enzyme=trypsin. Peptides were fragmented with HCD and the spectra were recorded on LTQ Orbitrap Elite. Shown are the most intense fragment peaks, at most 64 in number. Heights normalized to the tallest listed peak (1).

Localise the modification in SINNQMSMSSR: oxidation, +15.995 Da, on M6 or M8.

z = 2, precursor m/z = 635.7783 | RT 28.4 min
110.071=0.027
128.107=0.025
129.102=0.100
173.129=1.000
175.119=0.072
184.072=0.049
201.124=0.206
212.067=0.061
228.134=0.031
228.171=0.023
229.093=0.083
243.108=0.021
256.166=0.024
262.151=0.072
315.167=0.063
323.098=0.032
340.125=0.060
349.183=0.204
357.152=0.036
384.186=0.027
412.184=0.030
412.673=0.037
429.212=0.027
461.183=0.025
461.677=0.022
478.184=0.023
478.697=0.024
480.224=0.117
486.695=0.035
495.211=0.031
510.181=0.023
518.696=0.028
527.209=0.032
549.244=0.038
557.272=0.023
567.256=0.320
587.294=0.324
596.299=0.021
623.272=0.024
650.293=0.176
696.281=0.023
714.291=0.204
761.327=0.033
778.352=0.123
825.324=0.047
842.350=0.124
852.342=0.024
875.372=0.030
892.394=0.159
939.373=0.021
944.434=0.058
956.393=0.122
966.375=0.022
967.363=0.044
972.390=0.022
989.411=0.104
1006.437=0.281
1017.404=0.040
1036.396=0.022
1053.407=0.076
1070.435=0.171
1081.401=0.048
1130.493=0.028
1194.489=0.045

M6 accounts for y4 at 480.224 and y5 at 567.256, which M8 cannot do. Assigned site M6: SINNQM(ox)SMSSR.

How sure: 99%
Explained peaks: 173.129 [a2], 567.256 [y5], 1006.437 [y9-CH4SO], 201.124 [b2], 349.183 [y3], 714.291 [y6], 650.293 [y6-CH4SO], 1070.435 [y9], 892.394 [y8-CH4SO], 842.350 [y7], 778.352 [y7-CH4SO], 956.393 [y8], 480.224 [y4], 229.093 [NN internal], 1053.407 [y9-NH3], 175.119 [y1], 262.151 [y2], 315.167 [b3], 825.324 [y7-NH3], 549.244 [y5-H2O], 412.673 [y7-H2O 2+], 357.152 [NNQ internal], 527.209 [y9-NH3 2+], 228.134 [IN internal], 412.184 [b4-NH3], 429.212 [b4], 478.697 [y8 2+], 557.272 [b5], 696.281 [y6-H2O], 243.108 [NQ internal], 939.373 [y8-NH3]